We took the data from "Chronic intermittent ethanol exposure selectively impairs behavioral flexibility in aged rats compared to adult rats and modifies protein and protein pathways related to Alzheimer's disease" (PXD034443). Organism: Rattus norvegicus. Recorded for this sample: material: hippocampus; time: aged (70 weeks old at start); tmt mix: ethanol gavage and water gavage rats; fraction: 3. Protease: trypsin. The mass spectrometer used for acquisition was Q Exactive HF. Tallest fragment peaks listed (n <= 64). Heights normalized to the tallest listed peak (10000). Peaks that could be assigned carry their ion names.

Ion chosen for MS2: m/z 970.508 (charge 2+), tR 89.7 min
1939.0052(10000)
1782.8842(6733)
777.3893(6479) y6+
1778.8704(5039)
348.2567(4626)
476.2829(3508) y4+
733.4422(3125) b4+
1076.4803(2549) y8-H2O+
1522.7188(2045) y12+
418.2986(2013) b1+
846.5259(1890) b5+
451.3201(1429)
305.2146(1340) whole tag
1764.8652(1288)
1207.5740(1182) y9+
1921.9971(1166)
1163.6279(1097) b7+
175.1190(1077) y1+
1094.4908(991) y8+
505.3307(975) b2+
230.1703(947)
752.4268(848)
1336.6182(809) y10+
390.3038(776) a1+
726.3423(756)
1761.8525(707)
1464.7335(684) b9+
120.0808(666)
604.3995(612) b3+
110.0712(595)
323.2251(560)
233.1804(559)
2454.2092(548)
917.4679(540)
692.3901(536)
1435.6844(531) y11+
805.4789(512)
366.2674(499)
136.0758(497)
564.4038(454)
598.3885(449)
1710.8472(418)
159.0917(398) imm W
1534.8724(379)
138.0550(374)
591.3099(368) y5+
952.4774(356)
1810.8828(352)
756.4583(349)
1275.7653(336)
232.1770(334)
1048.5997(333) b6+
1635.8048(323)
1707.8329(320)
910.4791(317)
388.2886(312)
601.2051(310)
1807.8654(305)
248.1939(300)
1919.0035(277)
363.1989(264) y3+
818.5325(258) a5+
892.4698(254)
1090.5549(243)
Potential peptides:
  (tmtpro)-LSVEIW(ox)DWDLTSR, good, 90%
Modifications: a TMTpro tag on the N-terminus and oxidation on W6 | Calculated monoisotopic mass: 1939.0012 Da | Share of listed intensity explained: 42% | Backbone bonds with an ion: 11 of 12 | Neutral mass: 1939.001 Da | Order not shown by the fragments: T11-S12